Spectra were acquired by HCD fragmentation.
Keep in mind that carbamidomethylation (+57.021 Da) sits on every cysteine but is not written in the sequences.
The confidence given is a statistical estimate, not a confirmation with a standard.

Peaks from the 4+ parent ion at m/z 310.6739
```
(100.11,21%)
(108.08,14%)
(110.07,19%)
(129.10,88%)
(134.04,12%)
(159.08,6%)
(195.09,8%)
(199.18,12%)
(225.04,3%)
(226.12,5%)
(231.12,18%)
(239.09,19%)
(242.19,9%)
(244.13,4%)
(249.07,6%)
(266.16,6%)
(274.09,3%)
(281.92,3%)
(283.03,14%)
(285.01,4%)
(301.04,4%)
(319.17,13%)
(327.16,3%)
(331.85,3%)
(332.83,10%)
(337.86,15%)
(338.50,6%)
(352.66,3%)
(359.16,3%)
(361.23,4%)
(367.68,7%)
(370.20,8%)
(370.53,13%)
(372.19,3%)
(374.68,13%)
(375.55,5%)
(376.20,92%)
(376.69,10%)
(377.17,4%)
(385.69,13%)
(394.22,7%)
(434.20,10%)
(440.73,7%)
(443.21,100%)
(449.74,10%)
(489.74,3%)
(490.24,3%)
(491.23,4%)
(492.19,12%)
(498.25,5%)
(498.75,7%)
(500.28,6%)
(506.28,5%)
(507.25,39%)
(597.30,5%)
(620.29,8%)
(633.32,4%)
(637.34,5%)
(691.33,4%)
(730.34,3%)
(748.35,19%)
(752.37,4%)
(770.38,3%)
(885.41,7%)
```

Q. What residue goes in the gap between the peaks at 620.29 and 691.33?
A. Here the gap is 71.04, a match for alanine (A) with its residue mass of 71.04.

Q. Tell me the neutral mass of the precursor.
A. The neutral mass is 1238.666 Da, from (m/z − 1.00728) × 4.

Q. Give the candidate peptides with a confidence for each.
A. ILKHGAKDKDD [0.99]

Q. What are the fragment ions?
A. 110.07 -> imm H, 134.04 -> y1, 195.09 -> int HG, 199.18 -> a2, 242.19 -> int LK, 244.13 -> int KD, 249.07 -> y2, 266.16 -> int KH, 338.50 -> y9+++, 359.16 -> y3-H2O, 372.19 -> int GAKD, 374.68 -> y7++, 376.20 -> y10+++, 377.17 -> y3, 394.22 -> int KHGA, 434.20 -> y8-H2O++, 443.21 -> y8++, 492.19 -> y4, 498.25 -> y9-H2O++, 498.75 -> y9-NH3++, 507.25 -> y9++, 620.29 -> y5, 691.33 -> y6, 730.34 -> y7-H2O, 748.35 -> y7, 885.41 -> y8